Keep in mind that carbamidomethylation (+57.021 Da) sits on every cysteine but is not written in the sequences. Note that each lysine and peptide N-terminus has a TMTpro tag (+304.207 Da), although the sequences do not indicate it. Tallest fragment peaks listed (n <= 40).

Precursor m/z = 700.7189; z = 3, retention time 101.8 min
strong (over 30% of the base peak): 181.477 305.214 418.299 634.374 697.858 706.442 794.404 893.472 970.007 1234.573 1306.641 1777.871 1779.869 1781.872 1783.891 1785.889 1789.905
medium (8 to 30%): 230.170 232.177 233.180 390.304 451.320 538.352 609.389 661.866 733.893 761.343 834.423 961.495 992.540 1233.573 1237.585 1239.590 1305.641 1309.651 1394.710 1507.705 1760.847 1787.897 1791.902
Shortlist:
1. LTDCVVMRDPASK (0.99)
Modifications: only the fixed ones; Mass error: -0.7 ppm; Explained intensity: 34%; Bonds covered: 9 of 12
Matched peaks: 305.21 tag ion, 390.30 a1, 418.30 b1, 451.32 y1, 538.35 y2, 609.39 y3, 634.37 b3, 697.86 b9^2, 706.44 y4, 733.89 y10^2, 794.40 b4, 893.47 b5, 992.54 b6, 1394.71 b9

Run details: Organisms in this study: Homo sapiens and Mus musculus. Sample details: run type: fraction series; material: hippocampus; tmt channels: wild type and Crbn knockout mice (4 each); fraction: 14. Digested with trypsin. Spectra were recorded on Orbitrap Eclipse using HCD fragmentation.